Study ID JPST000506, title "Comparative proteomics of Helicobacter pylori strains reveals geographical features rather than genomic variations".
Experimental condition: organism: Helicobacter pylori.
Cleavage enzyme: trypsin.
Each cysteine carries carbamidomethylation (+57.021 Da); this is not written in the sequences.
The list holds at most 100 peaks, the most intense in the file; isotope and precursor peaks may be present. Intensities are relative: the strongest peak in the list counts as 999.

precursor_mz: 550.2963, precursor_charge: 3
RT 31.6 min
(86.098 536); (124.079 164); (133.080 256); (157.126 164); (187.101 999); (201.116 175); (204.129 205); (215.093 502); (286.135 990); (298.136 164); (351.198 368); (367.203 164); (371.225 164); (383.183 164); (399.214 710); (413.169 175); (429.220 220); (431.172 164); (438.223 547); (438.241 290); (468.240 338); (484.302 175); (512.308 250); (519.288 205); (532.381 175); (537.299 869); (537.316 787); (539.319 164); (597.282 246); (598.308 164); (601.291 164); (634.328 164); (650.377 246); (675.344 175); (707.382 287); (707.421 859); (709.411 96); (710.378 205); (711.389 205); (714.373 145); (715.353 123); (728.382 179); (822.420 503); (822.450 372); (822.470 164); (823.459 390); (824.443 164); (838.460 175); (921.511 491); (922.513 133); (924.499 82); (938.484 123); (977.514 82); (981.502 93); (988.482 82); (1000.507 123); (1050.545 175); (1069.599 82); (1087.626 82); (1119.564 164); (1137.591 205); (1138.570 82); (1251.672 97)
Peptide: DVAILSEVDGIVSFGK
Estimated probability: 99%
Calculated mass: 1647.8720 Da
Bonds covered: 10 of 15
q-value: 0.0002
Taxon: Helicobacter pylori
Fragment matches:
b3 286.14
y5 537.30
y7 707.42
Imm-L/I 86.10
y9 921.51
y8 isotope 823.46
y8 822.45
y3 351.20
y4 438.24
b5 512.31
y6 650.38
y11 1137.59
y5-H2O 519.29
b7-H2O 710.38
b7 728.38
y10 1050.55
y11-H2O 1119.56
y9 isotope 922.51
b10-H2O 981.50